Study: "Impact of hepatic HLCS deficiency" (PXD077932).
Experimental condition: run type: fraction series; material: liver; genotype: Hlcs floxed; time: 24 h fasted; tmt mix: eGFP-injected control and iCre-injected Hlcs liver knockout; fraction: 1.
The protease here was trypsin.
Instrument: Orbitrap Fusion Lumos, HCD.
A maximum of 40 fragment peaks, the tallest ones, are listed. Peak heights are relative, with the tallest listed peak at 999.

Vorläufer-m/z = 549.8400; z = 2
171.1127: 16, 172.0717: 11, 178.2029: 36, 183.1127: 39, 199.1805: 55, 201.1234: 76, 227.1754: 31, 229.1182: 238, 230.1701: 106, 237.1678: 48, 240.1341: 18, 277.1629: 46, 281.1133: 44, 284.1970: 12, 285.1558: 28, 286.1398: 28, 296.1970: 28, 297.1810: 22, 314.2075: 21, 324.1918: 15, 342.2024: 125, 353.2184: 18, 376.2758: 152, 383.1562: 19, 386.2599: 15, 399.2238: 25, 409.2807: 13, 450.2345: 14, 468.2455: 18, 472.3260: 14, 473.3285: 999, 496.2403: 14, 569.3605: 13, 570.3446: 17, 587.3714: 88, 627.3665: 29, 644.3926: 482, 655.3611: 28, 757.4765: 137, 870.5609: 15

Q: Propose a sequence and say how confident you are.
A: LDLLGNPK[TMT6plex], secure, 99%

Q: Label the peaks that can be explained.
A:
ion	m/z
y1	376.2758
y2	473.3285
y3	587.3714
y4	644.3926
y5	757.4765
y6	870.5609
b2	229.1182
b3	342.2024
y3-H2O	569.3605
y3-NH3	570.3446
y4-NH3	627.3665
b3-H2O	324.1918
a2	201.1234
a3	314.2075
int(LG)	171.1127
int(GN)	172.0717
int(LL-CO)	199.1805
int(LL)	227.1754
int(LLG)	284.1970
int(LGN)	285.1558
int(DLLG)	399.2238
whole tag	230.1701